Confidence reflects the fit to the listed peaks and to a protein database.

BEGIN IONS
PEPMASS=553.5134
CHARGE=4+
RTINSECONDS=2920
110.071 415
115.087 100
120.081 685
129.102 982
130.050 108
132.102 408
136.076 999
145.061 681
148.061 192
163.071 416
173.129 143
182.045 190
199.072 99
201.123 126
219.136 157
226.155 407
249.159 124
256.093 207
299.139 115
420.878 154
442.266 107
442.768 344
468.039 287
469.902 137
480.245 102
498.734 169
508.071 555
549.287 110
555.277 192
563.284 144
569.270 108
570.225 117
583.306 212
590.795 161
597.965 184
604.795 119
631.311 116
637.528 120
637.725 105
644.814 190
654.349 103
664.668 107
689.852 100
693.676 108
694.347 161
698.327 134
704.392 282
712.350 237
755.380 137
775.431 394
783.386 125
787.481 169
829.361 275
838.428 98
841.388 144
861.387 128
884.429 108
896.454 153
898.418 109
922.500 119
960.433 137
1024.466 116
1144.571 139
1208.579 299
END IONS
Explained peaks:
m/z 163.071: y2
m/z 631.311: y16+++
m/z 570.225: b5
m/z 698.327: b6
m/z 861.387: b7
m/z 1024.466: b8
m/z 569.270: b9++
m/z 1208.579: b10
m/z 604.795: b10++
m/z 838.428: b14++
m/z 145.061: y2-H2O
m/z 199.072: b2-CH4SO
m/z 256.093: b3-CH4SO
m/z 1144.571: b10-CH4SO
m/z 644.814: b11-NH3++
m/z 583.306: int. PKIED
m/z 712.350: int. PKIEDE
m/z 110.071: H immonium
m/z 136.076: Y immonium
Top candidate: DM(ox)GHLKYYLAPKIEDEEGS
Confidence: confident
Modified residues: oxidation on M2
Formula: C97H147N23O34S
Theoretical neutral mass: 2210.0202 Da
Bonds covered: 9 of 18
Taxon: Homo sapiens
Order not shown by the fragments: D1-G3, H4-L5, P11-E14, D15-E17, G18-S19

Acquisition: The study's record names Escherichia coli and Homo sapiens. Recorded for this sample: strain: A549; material: cells. Enzyme: none (no digestion step). Mass spectrometer: Orbitrap Exploris 480. Fragmentation method: HCD.